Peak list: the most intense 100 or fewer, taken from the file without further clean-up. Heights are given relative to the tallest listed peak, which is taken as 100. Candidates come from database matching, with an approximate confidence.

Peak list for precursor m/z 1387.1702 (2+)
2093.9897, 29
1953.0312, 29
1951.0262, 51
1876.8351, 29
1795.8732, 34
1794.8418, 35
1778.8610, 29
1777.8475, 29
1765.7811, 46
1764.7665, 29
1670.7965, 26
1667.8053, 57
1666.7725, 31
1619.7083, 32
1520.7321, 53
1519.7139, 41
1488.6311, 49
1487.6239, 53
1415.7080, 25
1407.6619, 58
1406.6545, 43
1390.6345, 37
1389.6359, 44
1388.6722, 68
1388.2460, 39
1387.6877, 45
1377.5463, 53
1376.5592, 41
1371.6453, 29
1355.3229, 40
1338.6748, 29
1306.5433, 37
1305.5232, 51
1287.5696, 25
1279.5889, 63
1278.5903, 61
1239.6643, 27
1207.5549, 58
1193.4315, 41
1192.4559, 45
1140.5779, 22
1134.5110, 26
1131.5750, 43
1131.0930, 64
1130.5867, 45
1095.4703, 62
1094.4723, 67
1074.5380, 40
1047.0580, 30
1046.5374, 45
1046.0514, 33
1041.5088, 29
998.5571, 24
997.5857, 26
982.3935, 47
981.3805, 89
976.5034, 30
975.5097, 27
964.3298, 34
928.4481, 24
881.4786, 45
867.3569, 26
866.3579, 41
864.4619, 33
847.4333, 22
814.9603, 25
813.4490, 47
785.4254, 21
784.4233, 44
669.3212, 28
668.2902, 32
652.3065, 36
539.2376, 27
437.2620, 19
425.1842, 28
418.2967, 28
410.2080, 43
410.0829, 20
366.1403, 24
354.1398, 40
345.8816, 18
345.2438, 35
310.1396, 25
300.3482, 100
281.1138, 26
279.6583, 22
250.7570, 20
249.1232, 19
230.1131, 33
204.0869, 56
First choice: LVQGGGAANLQFIQALLDS(+79.97)EEENDR(+6.02) (90%)
PTMs: phosphorylation on S19 and a heavy SILAC label on R25
Intensity explained: 25%
Bonds covered: 7 of 24
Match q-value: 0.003
Taxon: Homo sapiens
Order not fixed by the main ion series: L1-L10, F12-Q14, L16-D18, S19-E20, N23-R25
Peak identities: 981.3805 = y8-98, 1094.4723 = y9-98, 1279.5889 = y11-98 iso1, 1095.4703 = y9-98 iso1, 1278.5903 = y11-98, 1207.5549 = y10-98, 1305.5232 = y10, 1765.7811 = y14 iso1, 881.4786 = b10, 410.2080 = y3, 866.3579 = y7-98, 1519.7139 = y13-98, 1376.5592 = y11, 1794.8418 = y15-98, 964.3298 = y7, 668.2902 = y5, 1764.7665 = y14, 867.3569 = y7-98 iso1

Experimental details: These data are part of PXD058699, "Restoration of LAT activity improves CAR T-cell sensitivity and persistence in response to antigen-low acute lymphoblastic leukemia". Species: Homo sapiens. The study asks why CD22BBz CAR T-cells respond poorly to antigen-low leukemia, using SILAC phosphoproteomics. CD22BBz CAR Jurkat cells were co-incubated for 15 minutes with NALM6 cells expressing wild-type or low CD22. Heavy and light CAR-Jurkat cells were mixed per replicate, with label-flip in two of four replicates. Experimental condition: strain: Jurkat (CD22BBz CAR clone) co-incubated with NALM6; material: cells; time: 15 min co-incubation; extract: phosphopeptides (TiO2 and Fe-NTA enrichment); fraction: high pH fraction 11. Proteolysis was carried out with trypsin. Spectra from Q Exactive HF-X, fragmentation method HCD.